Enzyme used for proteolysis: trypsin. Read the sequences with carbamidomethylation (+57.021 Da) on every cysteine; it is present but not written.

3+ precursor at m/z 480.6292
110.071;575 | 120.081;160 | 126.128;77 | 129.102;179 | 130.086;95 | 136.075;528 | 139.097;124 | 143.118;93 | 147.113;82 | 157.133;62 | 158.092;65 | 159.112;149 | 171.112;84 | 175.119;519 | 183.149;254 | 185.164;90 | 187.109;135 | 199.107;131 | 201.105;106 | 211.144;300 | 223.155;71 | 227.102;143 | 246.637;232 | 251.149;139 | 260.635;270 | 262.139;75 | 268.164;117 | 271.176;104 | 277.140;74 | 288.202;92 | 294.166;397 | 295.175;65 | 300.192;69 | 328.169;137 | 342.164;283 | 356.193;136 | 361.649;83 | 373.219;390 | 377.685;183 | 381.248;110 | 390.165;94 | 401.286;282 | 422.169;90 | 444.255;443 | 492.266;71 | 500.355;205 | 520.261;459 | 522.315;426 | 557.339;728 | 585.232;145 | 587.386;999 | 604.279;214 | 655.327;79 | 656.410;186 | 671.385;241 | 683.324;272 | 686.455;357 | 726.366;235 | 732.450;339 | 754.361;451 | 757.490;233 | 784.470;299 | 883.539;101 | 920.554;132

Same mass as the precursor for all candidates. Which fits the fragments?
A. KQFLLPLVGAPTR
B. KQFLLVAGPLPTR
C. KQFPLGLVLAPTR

Which one? C, KQFPLGLVLAPTR.

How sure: confident, 99%
Peak annotations:
  120.081 b2-H2O^2+
  158.092 y1-NH3
  175.119 y1
  268.164 internal PLG
  356.193 y3-NH3
  373.219 y3
  381.248 internal PLGL
  444.255 y4
  557.339 y5
  656.410 y6
  671.385 b6
  784.470 b7
  883.539 b8